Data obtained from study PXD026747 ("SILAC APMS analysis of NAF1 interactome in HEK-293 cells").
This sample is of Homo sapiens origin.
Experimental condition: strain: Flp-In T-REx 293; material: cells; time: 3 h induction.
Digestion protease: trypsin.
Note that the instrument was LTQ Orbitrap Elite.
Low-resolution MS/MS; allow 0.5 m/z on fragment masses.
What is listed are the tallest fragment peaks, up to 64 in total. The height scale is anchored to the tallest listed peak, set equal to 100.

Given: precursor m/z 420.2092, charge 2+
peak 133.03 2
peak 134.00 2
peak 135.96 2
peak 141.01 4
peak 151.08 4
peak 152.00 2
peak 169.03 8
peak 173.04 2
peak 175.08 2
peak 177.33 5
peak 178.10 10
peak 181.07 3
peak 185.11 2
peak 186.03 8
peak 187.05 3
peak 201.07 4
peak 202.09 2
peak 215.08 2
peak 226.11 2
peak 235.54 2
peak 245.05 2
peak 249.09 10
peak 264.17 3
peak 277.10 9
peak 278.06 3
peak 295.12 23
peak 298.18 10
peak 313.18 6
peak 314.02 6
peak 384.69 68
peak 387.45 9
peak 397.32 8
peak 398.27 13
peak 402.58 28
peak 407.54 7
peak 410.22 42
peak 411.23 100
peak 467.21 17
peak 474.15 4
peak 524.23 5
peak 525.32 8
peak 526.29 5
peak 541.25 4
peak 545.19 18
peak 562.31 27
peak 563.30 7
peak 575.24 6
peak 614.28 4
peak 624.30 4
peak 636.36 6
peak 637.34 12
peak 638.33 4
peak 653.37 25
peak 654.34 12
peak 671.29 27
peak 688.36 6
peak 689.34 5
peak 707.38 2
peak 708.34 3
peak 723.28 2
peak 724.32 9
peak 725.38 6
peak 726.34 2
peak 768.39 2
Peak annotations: prec-H2O++ = 411.23 | y_7++ = 384.69 | y_3 = 410.22 | y_6 = 671.29 | y_6-H2O = 653.37 | y_2 = 295.12 | b_6 = 545.19 | y_4 = 467.21 | y_6-H2O iso1 = 654.34 | y_2-H2O = 277.10 | b_2 = 169.03 | y_5 = 614.28 | b_2-H2O = 151.08 | a_2 = 141.01 | y_1 = 181.07 | b_3 = 226.11
Top hit: APGFGDNR[Label:13C(6)]
Reliability: 99%
PTMs: a heavy SILAC label on R8
Chemical formula: C29[13C]6H52N12O12
Theoretical neutral mass: 838.4029 Da
Error: +1.1 ppm
Matched intensity: 56%
Protein match: 60 kDa heat shock protein, mitochondrial (HSPD1, P10809)
Position in protein: 302-309
Organism: Homo sapiens
Precursor neutral mass: 838.404 Da